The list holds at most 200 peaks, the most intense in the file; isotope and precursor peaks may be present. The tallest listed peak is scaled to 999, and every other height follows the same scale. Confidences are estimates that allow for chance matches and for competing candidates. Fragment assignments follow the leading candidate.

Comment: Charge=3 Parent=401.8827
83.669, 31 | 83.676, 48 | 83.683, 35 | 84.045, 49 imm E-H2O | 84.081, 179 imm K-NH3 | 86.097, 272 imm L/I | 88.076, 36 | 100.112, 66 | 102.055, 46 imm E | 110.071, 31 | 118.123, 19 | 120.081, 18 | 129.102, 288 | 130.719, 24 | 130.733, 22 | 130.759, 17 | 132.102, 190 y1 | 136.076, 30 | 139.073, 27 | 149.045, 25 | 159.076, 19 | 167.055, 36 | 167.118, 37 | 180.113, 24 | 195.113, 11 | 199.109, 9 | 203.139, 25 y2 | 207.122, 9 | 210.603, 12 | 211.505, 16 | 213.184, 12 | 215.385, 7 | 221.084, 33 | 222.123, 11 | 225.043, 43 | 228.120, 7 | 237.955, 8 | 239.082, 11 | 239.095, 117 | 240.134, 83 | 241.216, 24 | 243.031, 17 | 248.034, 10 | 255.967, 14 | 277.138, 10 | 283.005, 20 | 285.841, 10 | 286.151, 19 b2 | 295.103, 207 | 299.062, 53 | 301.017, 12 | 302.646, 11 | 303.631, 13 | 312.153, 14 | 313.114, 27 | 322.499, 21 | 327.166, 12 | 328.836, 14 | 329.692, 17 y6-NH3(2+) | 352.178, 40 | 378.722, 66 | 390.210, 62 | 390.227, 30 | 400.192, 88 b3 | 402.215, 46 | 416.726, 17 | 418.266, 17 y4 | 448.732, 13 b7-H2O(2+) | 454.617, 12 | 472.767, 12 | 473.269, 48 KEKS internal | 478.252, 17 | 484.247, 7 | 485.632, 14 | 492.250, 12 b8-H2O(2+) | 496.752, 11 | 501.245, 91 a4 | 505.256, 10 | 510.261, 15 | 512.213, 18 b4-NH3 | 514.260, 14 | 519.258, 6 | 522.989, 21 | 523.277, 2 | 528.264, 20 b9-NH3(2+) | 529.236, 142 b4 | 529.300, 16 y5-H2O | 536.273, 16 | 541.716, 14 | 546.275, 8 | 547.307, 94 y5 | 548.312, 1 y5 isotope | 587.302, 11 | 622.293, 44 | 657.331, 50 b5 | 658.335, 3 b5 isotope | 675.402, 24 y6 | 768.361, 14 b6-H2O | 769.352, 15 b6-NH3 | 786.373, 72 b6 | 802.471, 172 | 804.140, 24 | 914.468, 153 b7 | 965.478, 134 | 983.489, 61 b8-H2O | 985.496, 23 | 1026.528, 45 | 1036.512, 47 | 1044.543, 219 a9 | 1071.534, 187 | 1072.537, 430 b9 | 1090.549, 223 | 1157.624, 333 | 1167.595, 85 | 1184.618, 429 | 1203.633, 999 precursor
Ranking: {"RENEKEKSAL": 0.99}
Modified residues: none
Chemical formula: C49H86N16O19
Calculated monoisotopic mass: 1202.6255 Da
Share of listed intensity explained: 47%
Cleavages seen: 8 of 9
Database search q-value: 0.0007
Protein match: MAP7 domain-containing protein 1 (MAP7D1, Q3KQU3)
Location: 422-431
Species: Homo sapiens
Residues the ladder does not order: R1-E2

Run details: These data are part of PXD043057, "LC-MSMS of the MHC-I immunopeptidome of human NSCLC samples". Source organism: Homo sapiens. Experimental condition: material: lung tumor tissue; clinical group: non-small cell lung carcinoma; extract: MHC class I immunoprecipitation (W6/32), eluted peptides. Data were acquired on peptides that had not been treated with a protease. Acquisition instrument: orbitrap.